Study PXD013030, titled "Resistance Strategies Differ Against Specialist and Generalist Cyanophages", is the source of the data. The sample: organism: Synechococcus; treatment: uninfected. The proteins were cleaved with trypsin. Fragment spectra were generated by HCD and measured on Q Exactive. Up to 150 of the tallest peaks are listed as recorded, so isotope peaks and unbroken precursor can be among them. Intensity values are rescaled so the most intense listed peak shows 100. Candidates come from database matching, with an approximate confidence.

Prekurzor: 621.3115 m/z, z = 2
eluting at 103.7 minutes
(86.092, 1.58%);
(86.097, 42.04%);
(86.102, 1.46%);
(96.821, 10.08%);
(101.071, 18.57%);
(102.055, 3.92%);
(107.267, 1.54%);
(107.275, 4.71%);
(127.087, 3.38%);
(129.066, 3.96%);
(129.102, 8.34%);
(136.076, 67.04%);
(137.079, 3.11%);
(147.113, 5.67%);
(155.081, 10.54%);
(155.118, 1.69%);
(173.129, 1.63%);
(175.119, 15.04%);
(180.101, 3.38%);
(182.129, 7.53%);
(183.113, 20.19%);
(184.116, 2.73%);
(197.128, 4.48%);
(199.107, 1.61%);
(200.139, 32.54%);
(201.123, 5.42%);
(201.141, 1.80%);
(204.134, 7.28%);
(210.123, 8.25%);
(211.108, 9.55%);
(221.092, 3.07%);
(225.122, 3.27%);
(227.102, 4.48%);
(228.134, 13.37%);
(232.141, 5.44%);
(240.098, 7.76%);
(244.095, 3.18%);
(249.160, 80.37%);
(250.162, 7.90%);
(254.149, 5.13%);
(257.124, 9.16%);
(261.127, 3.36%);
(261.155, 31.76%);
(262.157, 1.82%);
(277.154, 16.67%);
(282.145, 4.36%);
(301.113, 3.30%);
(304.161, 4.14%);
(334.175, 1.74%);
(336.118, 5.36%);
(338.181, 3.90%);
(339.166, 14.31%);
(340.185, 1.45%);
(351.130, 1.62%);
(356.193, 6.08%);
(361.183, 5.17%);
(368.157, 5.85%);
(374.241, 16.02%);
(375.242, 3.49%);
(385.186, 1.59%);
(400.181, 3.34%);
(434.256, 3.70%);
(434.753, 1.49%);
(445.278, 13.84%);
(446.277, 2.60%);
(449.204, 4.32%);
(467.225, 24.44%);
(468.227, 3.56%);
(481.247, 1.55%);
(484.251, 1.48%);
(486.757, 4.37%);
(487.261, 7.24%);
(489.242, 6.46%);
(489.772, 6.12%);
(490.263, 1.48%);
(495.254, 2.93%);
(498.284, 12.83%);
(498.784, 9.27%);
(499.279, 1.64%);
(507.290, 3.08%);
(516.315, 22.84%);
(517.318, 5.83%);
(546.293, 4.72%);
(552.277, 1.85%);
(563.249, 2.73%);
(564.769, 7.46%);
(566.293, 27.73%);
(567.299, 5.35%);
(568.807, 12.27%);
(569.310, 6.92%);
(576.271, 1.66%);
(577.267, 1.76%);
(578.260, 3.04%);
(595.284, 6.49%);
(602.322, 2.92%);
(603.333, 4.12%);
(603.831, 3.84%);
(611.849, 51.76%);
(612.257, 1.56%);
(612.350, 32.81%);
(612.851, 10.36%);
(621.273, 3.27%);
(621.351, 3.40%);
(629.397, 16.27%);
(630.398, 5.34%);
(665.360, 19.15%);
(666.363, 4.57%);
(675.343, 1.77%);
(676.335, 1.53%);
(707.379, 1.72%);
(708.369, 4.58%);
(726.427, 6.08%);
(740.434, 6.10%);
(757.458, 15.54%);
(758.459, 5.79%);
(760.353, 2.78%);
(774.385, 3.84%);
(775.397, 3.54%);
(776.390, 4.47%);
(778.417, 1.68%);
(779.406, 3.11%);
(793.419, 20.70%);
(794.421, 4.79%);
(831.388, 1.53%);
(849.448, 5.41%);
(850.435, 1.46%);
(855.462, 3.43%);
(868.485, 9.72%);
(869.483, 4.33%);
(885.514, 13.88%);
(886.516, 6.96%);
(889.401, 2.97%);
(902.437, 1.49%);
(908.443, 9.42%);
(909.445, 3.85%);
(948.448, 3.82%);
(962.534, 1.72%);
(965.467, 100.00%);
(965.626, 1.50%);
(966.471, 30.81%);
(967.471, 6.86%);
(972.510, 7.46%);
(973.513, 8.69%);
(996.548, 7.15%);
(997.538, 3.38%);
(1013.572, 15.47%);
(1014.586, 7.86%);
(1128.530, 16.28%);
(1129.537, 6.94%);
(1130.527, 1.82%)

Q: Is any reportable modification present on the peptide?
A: No, nothing to report.

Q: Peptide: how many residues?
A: Peptide length = 10 residues.

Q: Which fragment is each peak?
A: 175.119 = y1 | 304.161 = y2 | 467.225 = y3 | 566.293 = y4 | 665.360 = y5 | 793.419 = y6 | 908.443 = y7 | 965.467 = y8 | 1128.530 = y9 | 564.769 = y9++ | 277.154 = b2 | 334.175 = b3 | 449.204 = b4 | 577.267 = b5 | 676.335 = b6 | 776.390 = y6-NH3 | 948.448 = y8-NH3 | 249.160 = a2 | 221.092 = internal YG | 301.113 = internal GDQ | 336.118 = internal YGD | 400.181 = internal GDQV | 490.263 = internal QVVY | 86.097 = imm. L/I | 101.071 = imm. Q | 102.055 = imm. E | 136.076 = imm. Y | 137.079 = imm. Y isotope | 250.162 = a2 isotope | 468.227 = y3 isotope | 567.299 = y4 isotope | 666.363 = y5 isotope | 794.421 = y6 isotope | 909.445 = y7 isotope | 966.471 = y8 isotope | 967.471 = y8 2nd isotope | 1129.537 = y9 isotope

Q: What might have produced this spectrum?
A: LYGDQVVYER
Conf.: confident, 99%
Not ruled out: -
Likely interfering peptide: QVQQQLAALGGK [z=2] - 147.113 = y1 | 204.134 = y2 | 228.134 = b2 | 261.155 = y3 | 356.193 = b3 | 374.241 = y4 | 445.278 = y5 | 484.251 = b4 | 516.315 = y6 | 629.397 = y7 | 757.458 = y8 | 885.514 = y9 | 1013.572 = y10